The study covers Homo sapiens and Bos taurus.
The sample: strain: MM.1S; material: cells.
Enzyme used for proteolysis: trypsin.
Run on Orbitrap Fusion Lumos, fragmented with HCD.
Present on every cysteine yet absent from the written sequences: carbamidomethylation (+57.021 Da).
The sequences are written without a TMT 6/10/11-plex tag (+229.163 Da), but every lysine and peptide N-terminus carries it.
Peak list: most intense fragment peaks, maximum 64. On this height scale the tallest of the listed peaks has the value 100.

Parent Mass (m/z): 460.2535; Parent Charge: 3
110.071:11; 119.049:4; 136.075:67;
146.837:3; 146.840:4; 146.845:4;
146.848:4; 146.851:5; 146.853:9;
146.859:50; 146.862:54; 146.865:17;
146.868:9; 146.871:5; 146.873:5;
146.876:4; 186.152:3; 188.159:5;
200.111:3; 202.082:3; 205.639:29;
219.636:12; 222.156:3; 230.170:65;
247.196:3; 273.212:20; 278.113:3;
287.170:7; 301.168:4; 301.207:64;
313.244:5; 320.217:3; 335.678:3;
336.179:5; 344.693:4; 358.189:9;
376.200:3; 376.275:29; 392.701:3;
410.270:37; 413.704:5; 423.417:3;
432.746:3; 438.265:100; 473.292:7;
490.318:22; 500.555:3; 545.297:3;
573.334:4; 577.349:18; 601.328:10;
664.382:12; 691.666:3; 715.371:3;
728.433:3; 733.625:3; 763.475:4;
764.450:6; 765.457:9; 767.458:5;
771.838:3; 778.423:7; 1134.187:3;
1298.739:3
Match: AHYNSSNK - 99%
Modifications: only the fixed ones
Molecular formula: C54[13C]8H97N15[15N]2O18
Theoretical neutral mass: 1377.7407 Da
Error: -1.4 ppm
Explained intensity: 62%
Species: Homo sapiens
Neutral mass: 1377.739 Da
Order taken from the database: none
Fragment matches:
110.071:11 H immonium; 119.049:4 ?; 136.075:67 Y immonium;
146.837:3 ?; 146.840:4 ?; 146.845:4 ?;
146.848:4 ?; 146.851:5 ?; 146.853:9 ?;
146.859:50 ?; 146.862:54 ?; 146.865:17 ?;
146.868:9 ?; 146.871:5 ?; 146.873:5 ?;
146.876:4 ?; 186.152:3 ?; 188.159:5 ?;
200.111:3 ?; 202.082:3 int(NS); 205.639:29 ?;
219.636:12 b(2)²⁺; 222.156:3 ?; 230.170:65 intact tag;
247.196:3 ?; 273.212:20 a(1); 278.113:3 int(YN);
287.170:7 ?; 301.168:4 b(3)²⁺; 301.207:64 b(1);
313.244:5 ?; 320.217:3 ?; 335.678:3 ?;
336.179:5 ?; 344.693:4 ?; 358.189:9 b(4)²⁺;
376.200:3 ?; 376.275:29 y(1); 392.701:3 b(5)-H2O²⁺;
410.270:37 a(2); 413.704:5 ?; 423.417:3 ?;
432.746:3 ?; 438.265:100 b(2); 473.292:7 y(2)-NH3;
490.318:22 y(2); 500.555:3 ?; 545.297:3 ?;
573.334:4 a(3); 577.349:18 y(3); 601.328:10 b(3);
664.382:12 y(4); 691.666:3 ?; 715.371:3 b(4);
728.433:3 ?; 733.625:3 ?; 763.475:4 ?;
764.450:6 ?; 765.457:9 ?; 767.458:5 ?;
771.838:3 ?; 778.423:7 y(5); 1134.187:3 ?;
1298.739:3 ?